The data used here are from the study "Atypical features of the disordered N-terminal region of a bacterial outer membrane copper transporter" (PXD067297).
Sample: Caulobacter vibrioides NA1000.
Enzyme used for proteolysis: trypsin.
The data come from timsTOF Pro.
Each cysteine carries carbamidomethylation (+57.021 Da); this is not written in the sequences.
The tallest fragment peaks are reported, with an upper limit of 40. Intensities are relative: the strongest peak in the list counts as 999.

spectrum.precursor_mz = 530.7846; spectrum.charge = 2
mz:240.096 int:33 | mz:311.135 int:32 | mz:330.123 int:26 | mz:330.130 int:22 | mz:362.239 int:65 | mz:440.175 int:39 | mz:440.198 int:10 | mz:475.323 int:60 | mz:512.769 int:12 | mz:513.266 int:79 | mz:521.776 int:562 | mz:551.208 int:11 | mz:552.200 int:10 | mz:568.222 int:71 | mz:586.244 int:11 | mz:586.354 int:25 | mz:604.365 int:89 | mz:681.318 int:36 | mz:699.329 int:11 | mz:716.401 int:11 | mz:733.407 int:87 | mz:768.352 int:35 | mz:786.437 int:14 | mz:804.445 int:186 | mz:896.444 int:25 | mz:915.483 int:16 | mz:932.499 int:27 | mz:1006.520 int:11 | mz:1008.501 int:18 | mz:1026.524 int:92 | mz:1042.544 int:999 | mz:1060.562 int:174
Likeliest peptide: QQAEEISKK
Confidence in the match: 0.99
Elemental formula: C44H77N13O17
Calculated monoisotopic mass: 1059.5560 Da
Explained intensity: 53%
Bonds covered: 6 of 8
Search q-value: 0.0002
Protein: Large ribosomal subunit protein bL12 (rplL, B8GZW2)
Measured neutral mass: 1059.555 Da
Interpreted peaks:
ion	m/z
prec-H2O^2	521.776
y7	804.445
prec	1060.562
y5	604.365
y6	733.407
y3	362.239
y4	475.323
b4-NH3	440.175
b6-H2O	681.318
b7-H2O	768.352
b2-NH3	240.096
b3-NH3	311.135
y8	932.499
b8-H2O	896.444
y5-H2O	586.354
int AEE	330.130
y8-NH3	915.483
y7-H2O	786.437
b5	586.244
b6	699.329